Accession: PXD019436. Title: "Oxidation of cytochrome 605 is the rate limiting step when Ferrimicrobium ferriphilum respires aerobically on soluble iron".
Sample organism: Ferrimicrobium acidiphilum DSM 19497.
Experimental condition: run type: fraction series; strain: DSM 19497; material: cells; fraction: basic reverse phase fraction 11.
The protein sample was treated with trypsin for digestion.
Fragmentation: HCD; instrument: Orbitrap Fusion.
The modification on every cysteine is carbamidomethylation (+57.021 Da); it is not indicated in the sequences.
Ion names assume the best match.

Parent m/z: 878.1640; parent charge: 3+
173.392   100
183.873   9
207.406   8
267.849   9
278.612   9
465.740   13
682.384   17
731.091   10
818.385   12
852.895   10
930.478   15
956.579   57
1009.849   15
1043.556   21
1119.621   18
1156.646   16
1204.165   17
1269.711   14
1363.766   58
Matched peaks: y13 (1363.766) | y10 (956.579) | b11 (1043.556) | y13++ (682.384) | b12 (1156.646) | b13 (1269.711)
Rank 1: LIPAASNYGVGILPFYPLASGLLTGK, low, 60%